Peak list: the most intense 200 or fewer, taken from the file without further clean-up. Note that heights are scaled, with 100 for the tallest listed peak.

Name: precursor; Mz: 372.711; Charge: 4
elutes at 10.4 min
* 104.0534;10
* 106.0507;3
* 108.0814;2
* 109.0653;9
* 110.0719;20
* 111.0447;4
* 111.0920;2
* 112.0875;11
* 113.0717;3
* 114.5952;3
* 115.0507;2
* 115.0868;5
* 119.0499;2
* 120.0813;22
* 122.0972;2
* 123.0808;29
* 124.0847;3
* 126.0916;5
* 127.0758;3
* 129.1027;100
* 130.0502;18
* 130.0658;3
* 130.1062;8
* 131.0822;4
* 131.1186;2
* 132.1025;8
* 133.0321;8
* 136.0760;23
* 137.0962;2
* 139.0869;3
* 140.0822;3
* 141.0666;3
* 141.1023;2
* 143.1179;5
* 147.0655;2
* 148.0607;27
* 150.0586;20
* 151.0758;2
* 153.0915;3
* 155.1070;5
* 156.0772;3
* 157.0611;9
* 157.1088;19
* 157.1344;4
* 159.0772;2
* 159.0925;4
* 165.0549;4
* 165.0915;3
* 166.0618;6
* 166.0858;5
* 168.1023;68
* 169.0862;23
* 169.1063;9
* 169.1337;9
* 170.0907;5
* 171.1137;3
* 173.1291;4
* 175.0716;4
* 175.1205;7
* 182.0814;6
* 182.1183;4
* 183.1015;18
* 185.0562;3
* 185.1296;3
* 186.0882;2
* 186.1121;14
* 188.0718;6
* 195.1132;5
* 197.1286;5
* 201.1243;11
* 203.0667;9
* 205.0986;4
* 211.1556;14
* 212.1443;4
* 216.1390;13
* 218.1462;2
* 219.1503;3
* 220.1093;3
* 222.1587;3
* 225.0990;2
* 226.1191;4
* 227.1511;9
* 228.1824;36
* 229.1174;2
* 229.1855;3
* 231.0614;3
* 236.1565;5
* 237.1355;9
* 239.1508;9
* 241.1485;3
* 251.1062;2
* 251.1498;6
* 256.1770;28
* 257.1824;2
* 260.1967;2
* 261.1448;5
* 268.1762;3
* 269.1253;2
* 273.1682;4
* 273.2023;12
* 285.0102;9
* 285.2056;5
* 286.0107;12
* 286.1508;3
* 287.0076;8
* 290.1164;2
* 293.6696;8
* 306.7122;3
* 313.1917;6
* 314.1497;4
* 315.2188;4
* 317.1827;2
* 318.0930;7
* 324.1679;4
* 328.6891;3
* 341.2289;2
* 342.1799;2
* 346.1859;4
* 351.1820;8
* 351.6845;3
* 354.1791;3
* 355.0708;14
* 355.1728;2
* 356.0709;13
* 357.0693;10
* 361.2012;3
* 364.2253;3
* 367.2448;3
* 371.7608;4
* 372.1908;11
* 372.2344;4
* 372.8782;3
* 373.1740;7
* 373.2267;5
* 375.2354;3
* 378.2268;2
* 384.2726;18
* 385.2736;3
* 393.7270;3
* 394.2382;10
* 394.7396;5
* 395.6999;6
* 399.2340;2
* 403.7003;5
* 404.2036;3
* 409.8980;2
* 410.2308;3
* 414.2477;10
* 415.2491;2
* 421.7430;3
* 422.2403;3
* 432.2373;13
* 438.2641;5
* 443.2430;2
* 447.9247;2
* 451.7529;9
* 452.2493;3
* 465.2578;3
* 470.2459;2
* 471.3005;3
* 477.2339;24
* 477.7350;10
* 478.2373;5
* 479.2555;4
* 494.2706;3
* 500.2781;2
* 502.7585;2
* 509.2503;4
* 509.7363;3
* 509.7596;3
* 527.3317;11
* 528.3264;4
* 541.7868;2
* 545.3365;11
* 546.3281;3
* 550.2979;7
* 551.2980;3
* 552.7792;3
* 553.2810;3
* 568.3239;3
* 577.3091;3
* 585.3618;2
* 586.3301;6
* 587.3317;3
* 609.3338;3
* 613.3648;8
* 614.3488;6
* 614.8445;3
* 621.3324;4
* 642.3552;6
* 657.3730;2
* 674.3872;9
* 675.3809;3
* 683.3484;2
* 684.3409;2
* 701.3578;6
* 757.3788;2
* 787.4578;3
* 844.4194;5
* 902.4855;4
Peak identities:
y1 +E 148.0607
y2 +L 261.1448
y4 +RK 545.3365
y5 +E 674.3872
y6 +L 787.4578
y6^2+ 394.2382
y7 +D 902.4855
y7^2+ 451.7529
y9^2+ +SD 552.7792
b2 +RV 256.1770
b3 +K 384.2726
b4 +S 471.3005
b4^2+ 236.1565
b5 +D 586.3301
b5^2+ 293.6696
b6 +D 701.3578
b6^2+ 351.1820
b9^2+ +LER 550.2979
b10^2+ +K 614.3488
b10^3+ 409.8980
y1-H2O 130.0502
y4-H2O 527.3317
y5-H2O^2+ 328.6891
y7-NH3^2+ 443.2430
b2-NH3 239.1508
b2-NH3^2+ 120.0813
b3-NH3 367.2448
b4-H2O^2+ 227.1511
b5-H2O 568.3239
b6-H2O 683.3484
b6-NH3 684.3409
b6-H2O^2+ 342.1799
b9-NH3^2+ 541.7868
a2 228.1824
internal SDD 318.0930
internal LER 399.2340
internal ERK 414.2477
immonium R-NH3 112.0875
a2 M+1 229.1855
b2 M+1 257.1824
b6^2+ M+1 351.6845
b3 M+1 385.2736
y6^2+ M+1 394.7396
b10^3+ M+1 410.2308
internal ERK M+1 415.2491
y9^2+ M+1 553.2810
b5 M+1 587.3317
Proposed peptides:
- RVKSDDLERKLE, 99%
Mods: none; Share of listed intensity explained: 26%; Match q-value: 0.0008; Organism: Nitrospira moscoviensis; Precursor neutral mass: 1486.815 Da; Specificity: one end was not made by the enzyme; Stretches of unproven order: R1-V2

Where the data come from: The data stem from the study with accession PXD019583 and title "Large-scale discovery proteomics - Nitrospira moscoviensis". The sample was sourced from Nitrospira moscoviensis. Enzymatic digestion was performed using chymotrypsin. The mass spectrometer was Q Exactive.